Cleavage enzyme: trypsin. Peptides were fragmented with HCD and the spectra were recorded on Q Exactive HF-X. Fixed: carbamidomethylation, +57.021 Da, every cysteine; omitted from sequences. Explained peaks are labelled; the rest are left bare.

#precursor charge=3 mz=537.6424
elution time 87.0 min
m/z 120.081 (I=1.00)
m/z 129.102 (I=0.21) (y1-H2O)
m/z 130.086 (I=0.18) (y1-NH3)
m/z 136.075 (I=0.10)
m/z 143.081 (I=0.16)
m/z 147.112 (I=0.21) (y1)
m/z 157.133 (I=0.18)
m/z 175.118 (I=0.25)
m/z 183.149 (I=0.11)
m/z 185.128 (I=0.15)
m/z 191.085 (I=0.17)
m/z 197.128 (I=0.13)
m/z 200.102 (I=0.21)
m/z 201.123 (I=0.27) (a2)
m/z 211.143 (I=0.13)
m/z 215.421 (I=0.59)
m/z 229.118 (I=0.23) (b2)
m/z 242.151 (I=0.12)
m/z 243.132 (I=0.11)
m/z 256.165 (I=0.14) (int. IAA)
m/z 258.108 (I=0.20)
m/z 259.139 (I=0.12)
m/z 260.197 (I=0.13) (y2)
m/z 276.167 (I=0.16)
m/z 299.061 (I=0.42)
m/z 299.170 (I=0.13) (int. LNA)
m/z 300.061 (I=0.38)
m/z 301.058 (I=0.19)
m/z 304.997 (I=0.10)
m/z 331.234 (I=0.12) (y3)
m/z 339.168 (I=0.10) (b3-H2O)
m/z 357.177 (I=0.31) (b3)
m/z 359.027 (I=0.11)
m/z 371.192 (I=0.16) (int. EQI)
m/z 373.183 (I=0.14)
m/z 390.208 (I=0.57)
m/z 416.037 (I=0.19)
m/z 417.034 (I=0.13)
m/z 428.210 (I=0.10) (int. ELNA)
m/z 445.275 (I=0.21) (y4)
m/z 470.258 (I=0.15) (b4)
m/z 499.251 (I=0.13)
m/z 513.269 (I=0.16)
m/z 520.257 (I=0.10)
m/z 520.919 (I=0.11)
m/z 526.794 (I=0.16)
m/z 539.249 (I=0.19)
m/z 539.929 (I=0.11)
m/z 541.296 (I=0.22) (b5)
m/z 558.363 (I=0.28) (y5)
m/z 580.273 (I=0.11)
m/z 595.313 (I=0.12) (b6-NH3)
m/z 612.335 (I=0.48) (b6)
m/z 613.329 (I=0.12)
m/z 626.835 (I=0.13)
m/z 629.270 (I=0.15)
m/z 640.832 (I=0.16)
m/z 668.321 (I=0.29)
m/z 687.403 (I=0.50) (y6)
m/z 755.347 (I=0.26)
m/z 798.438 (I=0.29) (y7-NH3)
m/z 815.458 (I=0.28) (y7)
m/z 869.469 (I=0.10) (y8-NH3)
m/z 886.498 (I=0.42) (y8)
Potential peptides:
- VEQIAAIAQELNALK (confidence 0.99)
Modifications: none; Theoretical neutral mass: 1609.9039 Da; Precursor mass error: +0.9 ppm; Share of listed intensity explained: 39%; Backbone bonds with an ion: 13 of 14; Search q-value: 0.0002; Measured neutral mass: 1609.905 Da; Residues the ladder does not order: V1-E2